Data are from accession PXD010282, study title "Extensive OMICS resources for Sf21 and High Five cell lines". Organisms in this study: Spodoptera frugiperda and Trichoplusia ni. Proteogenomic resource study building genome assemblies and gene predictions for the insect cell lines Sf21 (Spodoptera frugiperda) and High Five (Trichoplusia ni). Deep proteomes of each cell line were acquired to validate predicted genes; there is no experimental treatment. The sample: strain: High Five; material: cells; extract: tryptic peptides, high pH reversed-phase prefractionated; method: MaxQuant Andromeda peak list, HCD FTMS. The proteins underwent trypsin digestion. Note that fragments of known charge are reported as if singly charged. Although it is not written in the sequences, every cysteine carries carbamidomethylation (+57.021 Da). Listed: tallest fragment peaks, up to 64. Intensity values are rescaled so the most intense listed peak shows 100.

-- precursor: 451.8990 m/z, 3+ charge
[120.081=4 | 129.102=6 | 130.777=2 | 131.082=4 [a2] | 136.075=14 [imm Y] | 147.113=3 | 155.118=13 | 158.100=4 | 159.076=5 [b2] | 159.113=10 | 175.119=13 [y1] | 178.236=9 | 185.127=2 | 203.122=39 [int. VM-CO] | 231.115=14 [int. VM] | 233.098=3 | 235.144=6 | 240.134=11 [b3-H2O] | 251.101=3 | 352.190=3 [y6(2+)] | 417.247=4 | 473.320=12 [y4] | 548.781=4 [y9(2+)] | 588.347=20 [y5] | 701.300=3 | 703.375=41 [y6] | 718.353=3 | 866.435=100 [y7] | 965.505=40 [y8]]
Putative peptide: ASVMVYDDGLKR 99%
Modifications: none
Monoisotopic mass: 1352.6758 Da
Explained intensity: 81%
Cleavages seen: 8 of 11
Measured neutral mass: 1352.675 Da
Residues whose order the peaks leave open: A1-S2, G9-K11